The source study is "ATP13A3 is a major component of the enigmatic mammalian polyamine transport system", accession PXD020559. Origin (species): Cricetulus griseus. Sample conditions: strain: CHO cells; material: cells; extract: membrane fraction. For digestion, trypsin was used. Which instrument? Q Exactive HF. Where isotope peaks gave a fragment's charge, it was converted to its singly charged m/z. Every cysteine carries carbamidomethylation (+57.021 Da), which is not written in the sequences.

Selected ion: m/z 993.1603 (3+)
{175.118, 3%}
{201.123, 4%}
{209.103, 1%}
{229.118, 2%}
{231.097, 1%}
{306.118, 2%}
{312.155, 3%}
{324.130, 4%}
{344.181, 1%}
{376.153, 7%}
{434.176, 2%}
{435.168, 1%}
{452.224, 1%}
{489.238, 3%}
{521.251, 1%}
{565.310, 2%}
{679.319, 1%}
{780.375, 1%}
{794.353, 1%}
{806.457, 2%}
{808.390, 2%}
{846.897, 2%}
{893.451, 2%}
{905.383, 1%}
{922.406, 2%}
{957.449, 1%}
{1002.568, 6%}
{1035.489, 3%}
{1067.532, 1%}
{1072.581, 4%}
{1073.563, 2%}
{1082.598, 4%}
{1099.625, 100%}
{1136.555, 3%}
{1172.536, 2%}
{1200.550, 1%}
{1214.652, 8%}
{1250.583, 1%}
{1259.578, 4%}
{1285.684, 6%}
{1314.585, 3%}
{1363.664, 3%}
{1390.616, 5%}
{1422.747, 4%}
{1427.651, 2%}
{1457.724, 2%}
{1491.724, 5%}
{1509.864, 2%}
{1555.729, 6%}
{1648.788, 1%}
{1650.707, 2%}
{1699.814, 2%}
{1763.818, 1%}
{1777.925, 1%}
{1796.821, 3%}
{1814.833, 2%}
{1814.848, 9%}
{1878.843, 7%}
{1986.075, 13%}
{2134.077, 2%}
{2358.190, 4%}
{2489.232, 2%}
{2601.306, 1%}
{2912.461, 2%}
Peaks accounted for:
* 175.118 = y1 +R
* 452.224 = y3 +YN
* 565.310 = y4 +L
* 806.457 = y6 +QI
* 1002.568 = y8 +PV
* 1099.625 = y9 +P
* 1214.652 = y10 +D
* 1285.684 = y11 +A
* 1422.747 = y12 +H
* 1777.925 = y15 +NIQ
* 2134.077 = y18 +LQD
* 2358.190 = y20 +SH
* 2489.232 = y21 +M
* 229.118 = b2 +DL
* 376.153 = b3 +M(+15.99)
* 489.238 = b4 +L
* 957.449 = b8
* 1200.550 = b10 +QD
* 1314.585 = b11 +N
* 1427.651 = b12 +I
* 1555.729 = b13 +Q
* 846.897 = b14 2+ +H
* 1763.818 = b15 +A
* 1878.843 = b16 +D
* 1082.598 = y9-NH3
* 312.155 = b3-CH4SO
* 780.375 = b7-CH4SO
* 893.451 = b8-CH4SO
* 1250.583 = b11-CH4SO
* 1363.664 = b12-CH4SO
* 1491.724 = b13-CH4SO
* 1699.814 = b15-CH4SO
* 1814.848 = b16-CH4SO
* 201.123 = a2
* 1172.536 = a10
* 209.103 = internal-HA
* 324.130 = internal-HAD
Match: DLM(+15.99)LMSHLQDNIQHADPPVQILYNR
Assignment confidence: 99%
Modifications: oxidation on M3 | Elemental formula: C129H205N37O40S2 | Error: +0.2 ppm | Explained intensity: 76% | Cleavages seen: 18 of 24 | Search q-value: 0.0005 | Precursor neutral mass: 2976.459 Da | Order taken from the database: D1-L2, S6-H7, Q9-D10, P18-V19, Q20-I21, Y23-N24